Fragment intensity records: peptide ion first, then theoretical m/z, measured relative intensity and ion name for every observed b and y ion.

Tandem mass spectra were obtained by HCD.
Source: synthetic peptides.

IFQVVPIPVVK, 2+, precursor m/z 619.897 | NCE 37
> 147.113; 50 [y1]
> 246.181; 180 [y2]
> 261.160; 140 [b2]
> 326.723; 30 [y6++]
> 345.250; 20 [y3]
> 389.218; 250 [b3]
> 442.302; 999 [y4]
> 488.287; 40 [b4]
> 555.386; 30 [y5]
> 652.439; 380 [y6]
> 751.508; 140 [y7]
> 850.576; 70 [y8]
> 978.635; 20 [y9]

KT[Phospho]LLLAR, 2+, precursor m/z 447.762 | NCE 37
> 175.119; 340 [y1]
> 246.156; 90 [y2]
> 310.116; 40 [b2]
> 359.240; 190 [y3]
> 472.324; 320 [y4]
> 585.408; 999 [y5]

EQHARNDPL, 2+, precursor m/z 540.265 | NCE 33
> 229.155; 999 [y2]
> 258.108; 80 [b2]
> 344.182; 30 [y3]
> 368.678; 20 [b6++]
> 395.167; 130 [b3]
> 411.714; 569 [y7++]
> 426.191; 260 [b7++]
> 458.225; 40 [y4]
> 466.204; 90 [b4]
> 474.718; 120 [b8++]
> 475.744; 20 [y8++]
> 614.326; 180 [y5]
> 622.306; 40 [b5]
> 685.363; 490 [y6]
> 736.349; 50 [b6]
> 822.422; 529 [y7]
> 851.375; 509 [b7]

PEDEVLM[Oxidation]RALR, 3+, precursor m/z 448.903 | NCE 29
> 175.119; 90 [y1]
> 227.103; 170 [b2]
> 342.130; 60 [b3]
> 359.240; 40 [y3]
> 388.234; 40 [y6++]
> 437.768; 60 [y7++]
> 471.172; 40 [b4]
> 502.289; 190 [y8++]
> 559.803; 699 [y9++]
> 570.241; 20 [b5]
> 624.324; 999 [y10++]

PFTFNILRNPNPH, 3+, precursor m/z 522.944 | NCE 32
> 156.077; 310 [y1]
> 245.128; 320 [b2]
> 253.130; 999 [y2]
> 346.176; 90 [b3]
> 464.225; 120 [y4]
> 537.794; 150 [y9++]
> 552.303; 110 [b9++]
> 611.328; 230 [y10++]
> 661.852; 769 [y11++]
> 734.369; 110 [y6]
> 735.386; 490 [y12++]
> 847.453; 150 [y7]
> 960.537; 80 [y8]

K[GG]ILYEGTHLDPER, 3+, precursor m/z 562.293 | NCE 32
> 175.119; 180 [y1]
> 356.229; 40 [b2]
> 383.696; 190 [y6++]
> 401.214; 999 [y3]
> 434.220; 50 [y7++]
> 462.730; 140 [y8++]
> 469.313; 50 [b3]
> 516.241; 190 [y4]
> 527.252; 200 [y9++]
> 608.783; 420 [y10++]
> 629.325; 240 [y5]
> 642.833; 30 [b10++]
> 665.325; 659 [y11++]
> 721.867; 100 [y12++]
> 766.384; 140 [y6]
> 867.432; 50 [y7]
> 924.453; 150 [y8]
> 1053.496; 150 [y9]
> 1216.559; 70 [y10]

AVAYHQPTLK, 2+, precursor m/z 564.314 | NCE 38
> 147.113; 400 [y1]
> 171.113; 849 [b2]
> 242.150; 310 [b3]
> 260.197; 230 [y2]
> 335.669; 10 [b6++]
> 361.245; 110 [y3]
> 362.211; 280 [y6++]
> 405.213; 30 [b4]
> 443.743; 110 [y7++]
> 458.297; 999 [y4]
> 479.261; 100 [y8++]
> 528.795; 20 [y9++]
> 542.272; 130 [b5]
> 586.356; 120 [y5]
> 670.331; 230 [b6]
> 723.415; 270 [y6]
> 767.383; 20 [b7]
> 868.431; 40 [b8]
> 886.478; 120 [y7]
> 957.515; 240 [y8]

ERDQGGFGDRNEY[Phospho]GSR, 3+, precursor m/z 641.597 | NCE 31
> 175.119; 202 [y1]
> 286.151; 164 [b2]
> 319.172; 51 [y3]
> 401.178; 531 [b3]
> 481.198; 999 [y7++]
> 481.702; 265 [b9++]
> 538.711; 38 [y8++]
> 559.752; 278 [b10++]
> 562.202; 228 [y4]
> 567.222; 164 [y9++]
> 616.774; 164 [b11++]
> 640.756; 76 [y10++]
> 643.279; 76 [b6]
> 669.267; 76 [y11++]
> 681.295; 430 [b12++]
> 691.245; 63 [y5]
> 697.778; 354 [y12++]
> 761.807; 228 [y13++]
> 802.810; 51 [b13++]
> 805.288; 152 [y6]
> 819.321; 468 [y14++]
> 831.321; 76 [b14++]
> 874.837; 190 [b15++]
> 962.396; 379 [b9]

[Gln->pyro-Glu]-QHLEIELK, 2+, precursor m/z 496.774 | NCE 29
> 147.113; 280 [y1]
> 249.098; 999 [b2]
> 260.197; 460 [y2]
> 362.182; 340 [b3]
> 389.239; 150 [y3]
> 441.258; 40 [y7++]
> 491.225; 400 [b4]
> 502.324; 190 [y4]
> 604.309; 140 [b5]
> 631.366; 250 [y5]
> 733.352; 180 [b6]
> 744.450; 240 [y6]
> 846.436; 20 [b7]